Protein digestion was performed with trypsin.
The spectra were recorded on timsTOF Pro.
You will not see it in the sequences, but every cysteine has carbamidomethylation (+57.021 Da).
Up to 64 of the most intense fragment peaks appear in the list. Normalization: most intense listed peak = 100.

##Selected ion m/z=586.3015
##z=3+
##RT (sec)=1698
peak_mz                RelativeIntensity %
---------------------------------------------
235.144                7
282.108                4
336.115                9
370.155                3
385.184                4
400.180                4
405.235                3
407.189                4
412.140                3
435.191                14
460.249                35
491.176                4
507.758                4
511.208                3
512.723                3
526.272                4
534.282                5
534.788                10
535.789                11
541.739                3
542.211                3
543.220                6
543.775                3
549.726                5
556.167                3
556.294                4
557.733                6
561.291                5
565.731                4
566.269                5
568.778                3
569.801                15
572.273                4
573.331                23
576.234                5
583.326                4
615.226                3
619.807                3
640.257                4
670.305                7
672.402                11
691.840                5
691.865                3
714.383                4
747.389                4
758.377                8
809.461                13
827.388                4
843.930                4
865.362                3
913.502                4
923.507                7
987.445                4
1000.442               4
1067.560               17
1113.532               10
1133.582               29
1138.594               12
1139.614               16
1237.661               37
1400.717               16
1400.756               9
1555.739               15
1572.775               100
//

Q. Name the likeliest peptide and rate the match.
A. AIGDYVAGSNHVLPTSR
Match probability: 0.99

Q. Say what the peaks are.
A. y4 (460.25), y5 (573.33), y6 (672.40), y7 (809.46), y7(2+) (405.24), y8 (923.51), y10 (1067.56), y10(2+) (534.28), y11 (1138.59), y11(2+) (569.80), y12 (1237.66), y13 (1400.72), y14(2+) (758.38), y15 (1572.78), y11-NH3(2+) (561.29), y13-H2O(2+) (691.87), y15-NH3 (1555.74)

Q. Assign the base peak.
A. That peak, m/z 1572.775, is y15: the last 15 residues (GDYVAGSNHVLPTSR), charge 1+.

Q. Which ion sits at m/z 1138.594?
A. m/z 1138.594, ion y11, the last 11 residues (AGSNHVLPTSR), charge 1+.